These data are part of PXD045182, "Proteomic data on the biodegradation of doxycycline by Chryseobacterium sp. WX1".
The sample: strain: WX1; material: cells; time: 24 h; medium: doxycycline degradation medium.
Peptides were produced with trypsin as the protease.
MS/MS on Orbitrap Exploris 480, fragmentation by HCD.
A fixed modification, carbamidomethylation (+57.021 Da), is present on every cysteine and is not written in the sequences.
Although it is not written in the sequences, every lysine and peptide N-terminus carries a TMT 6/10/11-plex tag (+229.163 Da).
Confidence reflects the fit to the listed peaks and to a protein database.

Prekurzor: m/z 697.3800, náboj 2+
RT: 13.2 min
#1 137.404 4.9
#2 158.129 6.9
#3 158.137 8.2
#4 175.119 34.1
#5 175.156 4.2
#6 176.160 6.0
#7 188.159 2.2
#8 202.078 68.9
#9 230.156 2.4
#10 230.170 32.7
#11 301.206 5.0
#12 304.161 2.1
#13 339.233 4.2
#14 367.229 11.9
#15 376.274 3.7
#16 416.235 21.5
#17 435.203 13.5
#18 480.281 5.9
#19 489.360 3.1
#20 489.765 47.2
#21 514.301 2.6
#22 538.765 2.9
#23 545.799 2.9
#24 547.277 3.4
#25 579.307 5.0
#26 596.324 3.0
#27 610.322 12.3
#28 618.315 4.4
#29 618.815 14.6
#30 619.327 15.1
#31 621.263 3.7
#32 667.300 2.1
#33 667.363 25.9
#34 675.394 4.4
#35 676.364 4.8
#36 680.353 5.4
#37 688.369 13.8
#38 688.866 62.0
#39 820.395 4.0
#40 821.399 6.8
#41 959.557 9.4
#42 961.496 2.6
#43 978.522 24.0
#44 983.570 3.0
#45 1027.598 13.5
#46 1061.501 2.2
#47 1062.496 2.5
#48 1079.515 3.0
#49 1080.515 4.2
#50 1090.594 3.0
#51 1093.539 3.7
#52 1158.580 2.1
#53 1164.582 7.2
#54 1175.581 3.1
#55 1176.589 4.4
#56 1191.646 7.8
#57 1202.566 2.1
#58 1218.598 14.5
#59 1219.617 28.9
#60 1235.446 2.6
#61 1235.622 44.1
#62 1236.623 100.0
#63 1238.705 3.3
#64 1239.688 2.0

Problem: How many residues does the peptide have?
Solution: 8 residues in total.

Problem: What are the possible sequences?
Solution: ADKGEMER, probability 99%

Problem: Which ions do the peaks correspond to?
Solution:
y_1: 175.119
whole tag: 230.170
b_1: 301.206
y_2: 304.161
b_2: 416.235
y_3: 435.203
b_5^2: 480.281
y_6^2: 489.765
y_7-17^2: 538.765
b_6^2: 545.799
y_7^2: 547.277
b_7^2: 610.322
y_5: 621.263
prec-18^2: 688.369
prec-17^2: 688.866
b_5: 959.557
y_6-17: 961.496
y_6: 978.522
b_6: 1090.594
y_7: 1093.539

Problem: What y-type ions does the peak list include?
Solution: y1, y2, y3, y5, y6 and y7.

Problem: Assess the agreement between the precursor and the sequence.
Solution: The error is +1.3 ppm relative to the theoretical m/z of 697.3791.

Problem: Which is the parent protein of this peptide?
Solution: Nucleotidyltransferase domain-containing protein (EU348_16265, A0A411DQI8, Chryseobacterium indologenes), residues 234 to 241.

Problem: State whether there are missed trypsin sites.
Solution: The number of missed sites is 1: after K3.